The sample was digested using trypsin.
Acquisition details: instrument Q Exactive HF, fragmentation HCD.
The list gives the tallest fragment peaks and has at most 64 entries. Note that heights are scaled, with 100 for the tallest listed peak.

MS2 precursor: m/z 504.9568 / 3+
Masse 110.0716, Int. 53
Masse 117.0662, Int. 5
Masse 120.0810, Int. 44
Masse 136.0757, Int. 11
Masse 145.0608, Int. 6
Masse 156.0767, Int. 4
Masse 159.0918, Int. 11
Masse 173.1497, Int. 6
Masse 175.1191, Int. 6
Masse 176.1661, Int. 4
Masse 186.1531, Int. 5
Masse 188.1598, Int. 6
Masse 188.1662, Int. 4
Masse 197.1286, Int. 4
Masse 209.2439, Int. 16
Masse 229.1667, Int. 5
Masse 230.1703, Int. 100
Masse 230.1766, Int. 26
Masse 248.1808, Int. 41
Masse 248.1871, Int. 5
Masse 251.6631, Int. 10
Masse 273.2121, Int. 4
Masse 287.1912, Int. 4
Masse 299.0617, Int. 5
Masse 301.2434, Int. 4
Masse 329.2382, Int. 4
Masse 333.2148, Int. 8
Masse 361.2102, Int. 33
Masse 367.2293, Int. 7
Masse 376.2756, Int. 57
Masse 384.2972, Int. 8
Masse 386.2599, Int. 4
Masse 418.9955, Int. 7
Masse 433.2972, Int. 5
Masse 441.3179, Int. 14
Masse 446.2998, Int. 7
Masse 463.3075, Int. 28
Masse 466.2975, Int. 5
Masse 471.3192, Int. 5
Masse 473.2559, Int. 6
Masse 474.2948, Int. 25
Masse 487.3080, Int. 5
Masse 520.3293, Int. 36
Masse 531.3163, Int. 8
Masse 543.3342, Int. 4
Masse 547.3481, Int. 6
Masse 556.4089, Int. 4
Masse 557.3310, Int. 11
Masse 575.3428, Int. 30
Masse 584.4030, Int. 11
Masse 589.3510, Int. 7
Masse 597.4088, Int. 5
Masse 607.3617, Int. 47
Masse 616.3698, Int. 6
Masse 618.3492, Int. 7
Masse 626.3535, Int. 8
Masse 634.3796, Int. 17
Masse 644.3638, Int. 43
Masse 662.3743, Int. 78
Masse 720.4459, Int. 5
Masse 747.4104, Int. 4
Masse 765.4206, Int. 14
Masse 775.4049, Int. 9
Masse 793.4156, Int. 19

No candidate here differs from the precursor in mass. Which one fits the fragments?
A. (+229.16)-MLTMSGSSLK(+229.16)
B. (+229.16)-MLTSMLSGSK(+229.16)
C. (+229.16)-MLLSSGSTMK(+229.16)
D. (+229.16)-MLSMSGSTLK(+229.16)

Answer: B ((+229.16)-MLTSMLSGSK(+229.16)).

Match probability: 0.99
Ion assignments: 117.07 is SG-CO internal | 145.06 is SG internal | 230.17 is intact tag | 251.66 is y3-H2O++ | 333.21 is a1 | 361.21 is b1 | 376.28 is y1 | 446.30 is a2 | 463.31 is y2 | 474.29 is b2 | 520.33 is y3 | 547.35 is a3 | 557.33 is b3-H2O | 575.34 is b3 | 589.35 is y4-H2O | 607.36 is y4 | 634.38 is a4 | 644.36 is b4-H2O | 662.37 is b4 | 720.45 is y5 | 765.42 is a5 | 775.40 is b5-H2O | 793.42 is b5